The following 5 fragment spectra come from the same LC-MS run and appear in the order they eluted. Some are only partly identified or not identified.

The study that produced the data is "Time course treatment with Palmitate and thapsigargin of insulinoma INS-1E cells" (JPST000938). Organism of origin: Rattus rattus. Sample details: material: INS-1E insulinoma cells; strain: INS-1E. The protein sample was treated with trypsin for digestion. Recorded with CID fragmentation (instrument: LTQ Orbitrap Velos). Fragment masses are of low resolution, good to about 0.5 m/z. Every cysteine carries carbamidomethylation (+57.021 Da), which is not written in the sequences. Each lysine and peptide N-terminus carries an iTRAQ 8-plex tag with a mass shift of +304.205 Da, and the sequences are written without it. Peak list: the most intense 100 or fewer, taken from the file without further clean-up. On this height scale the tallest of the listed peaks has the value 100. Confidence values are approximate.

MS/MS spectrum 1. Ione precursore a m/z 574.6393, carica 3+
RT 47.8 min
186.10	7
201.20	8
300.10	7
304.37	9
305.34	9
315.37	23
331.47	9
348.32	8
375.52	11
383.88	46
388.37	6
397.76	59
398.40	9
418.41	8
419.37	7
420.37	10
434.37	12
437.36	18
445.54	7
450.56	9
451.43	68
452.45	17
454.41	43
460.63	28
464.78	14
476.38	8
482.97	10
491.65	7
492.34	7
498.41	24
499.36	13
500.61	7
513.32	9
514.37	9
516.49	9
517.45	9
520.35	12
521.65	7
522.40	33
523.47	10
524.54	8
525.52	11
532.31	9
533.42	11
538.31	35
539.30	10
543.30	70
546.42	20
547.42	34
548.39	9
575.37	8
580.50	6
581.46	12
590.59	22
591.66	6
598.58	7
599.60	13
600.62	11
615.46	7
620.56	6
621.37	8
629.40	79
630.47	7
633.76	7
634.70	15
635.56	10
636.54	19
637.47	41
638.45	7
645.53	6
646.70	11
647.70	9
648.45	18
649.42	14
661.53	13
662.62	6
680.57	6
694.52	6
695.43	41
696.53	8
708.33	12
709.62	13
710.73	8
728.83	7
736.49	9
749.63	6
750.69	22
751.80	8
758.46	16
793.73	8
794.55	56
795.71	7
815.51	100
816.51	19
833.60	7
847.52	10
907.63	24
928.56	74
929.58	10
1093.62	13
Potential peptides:
* IM[+31.9898]NVIGEPIDER (prob. 85%)
Modifications: dioxidation on M2
Theoretical neutral mass: 1720.8972 Da
Bond coverage: 9 of 11
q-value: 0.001
Measured neutral mass: 1720.896 Da
Residues the ladder does not order: I9-D10, E11-R12
Fragment assignments:
ion	m/z
y2 +ER	304.37
y4 +ID	532.31
y5 +P	629.40
y5++	315.37
y6 +E	758.46
y7 +G	815.51
y8 +I	928.56
y8++	464.78
b1 +I	418.41
b2 +M[+31.9898]	581.46
b3 +N	695.43
b4 +V	794.55
b5 +I	907.63
b5++	454.41
b6++ +G	482.97
b7 +E	1093.62
b7++	547.42
b7-H2O++	538.31
y5 iso1	630.47
b3 iso1	696.53
b4 iso1	795.71
y7 iso1	816.51
y8 iso1	929.58

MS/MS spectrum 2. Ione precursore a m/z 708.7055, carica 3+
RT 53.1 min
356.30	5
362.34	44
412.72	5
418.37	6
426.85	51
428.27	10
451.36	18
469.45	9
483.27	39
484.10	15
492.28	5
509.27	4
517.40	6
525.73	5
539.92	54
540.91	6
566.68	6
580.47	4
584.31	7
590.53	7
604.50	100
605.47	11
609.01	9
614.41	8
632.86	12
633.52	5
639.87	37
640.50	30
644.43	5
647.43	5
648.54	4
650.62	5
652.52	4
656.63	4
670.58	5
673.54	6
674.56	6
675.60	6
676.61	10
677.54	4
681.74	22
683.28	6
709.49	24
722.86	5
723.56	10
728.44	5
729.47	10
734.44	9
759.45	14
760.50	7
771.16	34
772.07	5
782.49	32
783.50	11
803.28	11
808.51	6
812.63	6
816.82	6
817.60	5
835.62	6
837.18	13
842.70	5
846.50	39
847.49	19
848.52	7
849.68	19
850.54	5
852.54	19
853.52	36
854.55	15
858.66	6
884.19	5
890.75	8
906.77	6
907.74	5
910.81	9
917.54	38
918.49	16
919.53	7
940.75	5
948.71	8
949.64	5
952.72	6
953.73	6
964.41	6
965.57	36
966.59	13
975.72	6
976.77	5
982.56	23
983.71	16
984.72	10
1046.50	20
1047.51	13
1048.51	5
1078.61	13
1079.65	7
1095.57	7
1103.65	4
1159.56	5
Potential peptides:
* RFDEILEASD[-18.0106]GIM[+15.9949]VAR (prob. 80%)
* RFDEILEAS[-18.0106]DGIM[+15.9949]VAR (prob. 5%)
These differ only in where the modification sits.
Measured neutral mass: 2123.095 Da
Fragment assignments, taking the likeliest candidate:
ion	m/z
y4	492.28
y7 +D[-18.0106]GI	759.45
y8 +S	846.50
y9 +A	917.54
y10 +E	1046.50
y11 +L	1159.56
b3++ +RFD	362.34
b4 +E	852.54
b4++	426.85
b5 +I	965.57
b5++	483.27
b6 +L	1078.61
b6++	539.92
b7++ +E	604.50
b8++ +A	639.87
b13++	890.75
y6-H2O	644.43
y8 iso1	847.49
y9 iso1	918.49
b5 iso1	966.59
y10 iso1	1047.51
b6 iso1	1079.65

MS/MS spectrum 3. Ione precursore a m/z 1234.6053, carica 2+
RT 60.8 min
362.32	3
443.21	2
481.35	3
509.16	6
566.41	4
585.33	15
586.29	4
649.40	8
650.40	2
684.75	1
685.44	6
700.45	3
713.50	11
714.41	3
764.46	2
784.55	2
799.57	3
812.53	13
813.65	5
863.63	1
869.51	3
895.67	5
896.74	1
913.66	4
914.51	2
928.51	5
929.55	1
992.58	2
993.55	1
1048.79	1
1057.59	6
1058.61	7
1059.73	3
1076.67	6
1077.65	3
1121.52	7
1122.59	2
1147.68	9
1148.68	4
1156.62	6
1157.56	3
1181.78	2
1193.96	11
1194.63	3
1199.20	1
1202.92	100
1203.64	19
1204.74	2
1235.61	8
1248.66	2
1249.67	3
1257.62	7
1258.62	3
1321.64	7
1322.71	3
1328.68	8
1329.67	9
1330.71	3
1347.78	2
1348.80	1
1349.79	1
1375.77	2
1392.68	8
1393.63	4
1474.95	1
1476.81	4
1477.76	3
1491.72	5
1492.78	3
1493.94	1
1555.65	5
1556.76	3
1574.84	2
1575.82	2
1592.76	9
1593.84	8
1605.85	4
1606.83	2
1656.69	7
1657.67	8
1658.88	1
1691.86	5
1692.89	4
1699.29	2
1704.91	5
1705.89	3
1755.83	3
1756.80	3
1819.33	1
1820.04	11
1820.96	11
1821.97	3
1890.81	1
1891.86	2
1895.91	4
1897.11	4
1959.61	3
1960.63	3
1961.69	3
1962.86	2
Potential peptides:
* GFGFVTYATVEEVDAAM[+15.9949]NAR (prob. 99%)
Modifications: oxidation on M17
Theoretical neutral mass: 2467.1996 Da
Bond coverage: 13 of 19
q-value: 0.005
Measured neutral mass: 2467.196 Da
Residues the ladder does not order: F2-G3, A15-R20
Fragment assignments:
ion	m/z
y6	649.40
y7 +D	764.46
y9 +EV	992.58
y10 +E	1121.52
y12 +TV	1321.64
y13 +A	1392.68
y16 +VTY	1755.83
b1 +G	362.32
b3 +FG	566.41
b4 +F	713.50
b5 +V	812.53
b6 +T	913.66
b7 +Y	1076.67
b8 +A	1147.68
b9 +T	1248.66
b10 +V	1347.78
b11 +E	1476.81
b12 +E	1605.85
b13 +V	1704.91
b14 +D	1820.04
y11-NH3	1203.64
b6-H2O	895.67
b7-H2O	1058.61
b10-H2O	1329.67
a2	481.35
a4	685.44
a5	784.55
y6 iso1	650.40
b4 iso1	714.41
b5 iso1	813.65
b6-H2O iso1	896.74
b6 iso1	914.51
y9 iso1	993.55
b7-H2O iso1	1059.73
b7 iso1	1077.65
y10 iso1	1122.59
b8 iso1	1148.68
y11-NH3 iso1	1204.74
y12 iso1	1322.71
b10-H2O iso1	1330.71
b10 iso1	1348.80
y13 iso1	1393.63
b11 iso1	1477.76
b12 iso1	1606.83
b13 iso1	1705.89
y16 iso1	1756.80
b14 iso1	1820.96

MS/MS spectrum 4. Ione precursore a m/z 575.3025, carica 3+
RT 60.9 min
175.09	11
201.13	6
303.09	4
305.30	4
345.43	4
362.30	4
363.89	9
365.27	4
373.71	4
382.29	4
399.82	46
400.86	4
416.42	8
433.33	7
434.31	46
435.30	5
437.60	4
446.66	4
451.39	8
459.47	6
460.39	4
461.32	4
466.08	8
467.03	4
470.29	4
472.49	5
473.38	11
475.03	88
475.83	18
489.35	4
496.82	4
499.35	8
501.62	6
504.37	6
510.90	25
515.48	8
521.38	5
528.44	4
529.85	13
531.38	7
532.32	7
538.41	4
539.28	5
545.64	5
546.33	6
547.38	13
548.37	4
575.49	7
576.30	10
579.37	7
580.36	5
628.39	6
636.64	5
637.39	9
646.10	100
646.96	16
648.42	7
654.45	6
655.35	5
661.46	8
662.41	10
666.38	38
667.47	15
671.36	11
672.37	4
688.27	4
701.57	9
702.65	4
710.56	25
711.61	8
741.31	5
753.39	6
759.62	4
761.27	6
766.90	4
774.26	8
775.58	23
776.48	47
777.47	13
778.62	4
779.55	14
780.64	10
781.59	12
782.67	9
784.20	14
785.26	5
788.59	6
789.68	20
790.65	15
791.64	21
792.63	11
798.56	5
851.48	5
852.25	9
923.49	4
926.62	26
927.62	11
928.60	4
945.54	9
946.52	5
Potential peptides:
* ELNDFISYLQR, carrying a sodium ion in place of a proton (+21.982 Da) at an undetermined site (prob. 90%)
Measured neutral mass: 1722.886 Da
Fragment assignments:
ion	m/z
y1 +R	175.09
y4 +YLQ	579.37
y5 +S	666.38
y6 +I	779.55
y7 +F	926.62
y8++ +D[+21.9819]	532.32
y10++ +LN	646.10
b1 +E	434.31
b2 +L	547.38
b3 +N	661.46
b4++ +D[+21.9819]	399.82
b5 +F	945.54
b5++	473.38
b6++ +I	529.85
b10++	775.58
b1 iso1	435.30
b2 iso1	548.37
y5 iso1	667.47
y7 iso1	927.62
b5 iso1	946.52

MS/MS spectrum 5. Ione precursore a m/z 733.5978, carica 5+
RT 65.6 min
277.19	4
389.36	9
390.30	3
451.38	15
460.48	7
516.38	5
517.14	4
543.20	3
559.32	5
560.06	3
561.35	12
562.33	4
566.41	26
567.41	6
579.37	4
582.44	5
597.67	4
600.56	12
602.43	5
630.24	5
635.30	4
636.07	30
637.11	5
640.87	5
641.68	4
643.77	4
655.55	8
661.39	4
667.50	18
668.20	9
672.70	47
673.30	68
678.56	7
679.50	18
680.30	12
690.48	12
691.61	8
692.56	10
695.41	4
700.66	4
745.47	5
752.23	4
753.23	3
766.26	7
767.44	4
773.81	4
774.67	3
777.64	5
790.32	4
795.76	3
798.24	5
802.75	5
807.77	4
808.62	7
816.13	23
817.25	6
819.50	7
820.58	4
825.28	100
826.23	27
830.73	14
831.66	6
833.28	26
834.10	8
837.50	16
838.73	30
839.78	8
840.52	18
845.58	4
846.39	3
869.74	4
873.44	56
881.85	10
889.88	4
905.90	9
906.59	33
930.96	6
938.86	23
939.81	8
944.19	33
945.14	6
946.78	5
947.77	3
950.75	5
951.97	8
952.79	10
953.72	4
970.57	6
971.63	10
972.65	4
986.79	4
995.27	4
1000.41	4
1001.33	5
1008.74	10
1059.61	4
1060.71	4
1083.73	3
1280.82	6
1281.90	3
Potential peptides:
* HLEGLSEEAIM[+31.9898]ELNLPTGIPIVYELDK (prob. 90%)
Modifications: dioxidation on M11
Theoretical neutral mass: 3662.9578 Da
Bond coverage: 13 of 26
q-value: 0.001
Measured neutral mass: 3662.953 Da
Residues the ladder does not order: H1-E8, M11-E12, P16-I19, P20-V22
Fragment assignments:
ion	m/z
y1 +K	451.38
y2 +D	566.41
y3 +L	679.50
y4 +E	808.62
y5 +Y	971.63
y8 +PIV	1280.82
y12++	825.28
y13++ +L	881.85
y14++ +N	938.86
y15++ +L	995.27
b8++	600.56
b9++ +A	636.07
b10++ +I	692.56
b12++ +M[+31.9898]E	838.73
b15++ +LNL	1008.74
y2 iso1	567.41
y5 iso1	972.65
y8 iso1	1281.90